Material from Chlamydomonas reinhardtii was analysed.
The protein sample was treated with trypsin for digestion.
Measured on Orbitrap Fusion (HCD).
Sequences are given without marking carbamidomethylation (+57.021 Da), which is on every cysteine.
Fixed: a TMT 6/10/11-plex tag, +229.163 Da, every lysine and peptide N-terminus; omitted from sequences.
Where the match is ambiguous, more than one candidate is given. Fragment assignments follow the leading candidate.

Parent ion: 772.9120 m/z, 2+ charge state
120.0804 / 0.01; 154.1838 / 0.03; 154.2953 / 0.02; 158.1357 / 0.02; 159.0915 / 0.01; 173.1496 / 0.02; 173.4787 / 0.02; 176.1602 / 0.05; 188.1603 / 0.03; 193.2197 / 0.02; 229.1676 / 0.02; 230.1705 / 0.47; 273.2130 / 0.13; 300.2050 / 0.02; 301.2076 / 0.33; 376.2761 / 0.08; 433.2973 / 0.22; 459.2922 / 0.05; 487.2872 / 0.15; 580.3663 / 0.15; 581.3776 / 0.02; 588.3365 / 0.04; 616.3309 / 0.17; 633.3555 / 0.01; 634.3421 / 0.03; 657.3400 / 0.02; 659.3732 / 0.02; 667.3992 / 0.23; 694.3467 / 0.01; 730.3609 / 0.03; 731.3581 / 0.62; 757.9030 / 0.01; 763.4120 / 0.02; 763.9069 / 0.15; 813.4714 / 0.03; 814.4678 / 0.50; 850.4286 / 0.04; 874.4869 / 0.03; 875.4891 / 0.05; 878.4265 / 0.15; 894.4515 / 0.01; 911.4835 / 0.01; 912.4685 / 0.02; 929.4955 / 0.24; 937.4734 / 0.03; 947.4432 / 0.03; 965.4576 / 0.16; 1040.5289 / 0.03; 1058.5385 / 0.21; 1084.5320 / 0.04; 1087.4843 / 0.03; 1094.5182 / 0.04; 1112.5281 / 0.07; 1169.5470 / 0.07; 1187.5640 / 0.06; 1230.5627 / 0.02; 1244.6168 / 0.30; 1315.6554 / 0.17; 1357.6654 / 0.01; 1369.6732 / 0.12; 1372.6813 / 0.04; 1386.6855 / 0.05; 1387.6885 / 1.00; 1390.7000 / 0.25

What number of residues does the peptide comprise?
Number of residues: 9.

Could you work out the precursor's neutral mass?
Multiplying (m/z − 1.00728) by 2 gives a neutral mass of 1543.809 Da.

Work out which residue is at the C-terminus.
Lysine, K.

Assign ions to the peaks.
* 376.2761 = y1 +K
* 433.2973 = y2 +G
* 580.3663 = y3 +F
* 667.3992 = y4 +S
* 814.4678 = y5 +F
* 929.4955 = y6 +D
* 1058.5385 = y7 +E
* 1244.6168 = y8 +W
* 301.2076 = b1 +A
* 487.2872 = b2 +W
* 616.3309 = b3 +E
* 731.3581 = b4 +D
* 878.4265 = b5 +F
* 965.4576 = b6 +S
* 1112.5281 = b7 +F
* 1169.5470 = b8 +G
* 911.4835 = y6-H2O
* 912.4685 = y6-NH3
* 1040.5289 = y7-H2O
* 947.4432 = b6-H2O
* 1094.5182 = b7-H2O
* 273.2130 = a1
* 459.2922 = a2
* 588.3365 = a3
* 850.4286 = a5
* 1084.5320 = a7
* 763.9069 = parent-H2O^2
* 120.0804 = Imm-F
* 159.0915 = Imm-W
* 230.1705 = whole tag

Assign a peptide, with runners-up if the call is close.
1. AWEDFSFGK (99%)

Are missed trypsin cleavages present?
Zero.

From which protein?
Pherophorin domain-containing protein (CHLRE_11g468800v5, A0A2K3D874), residues 123 to 131.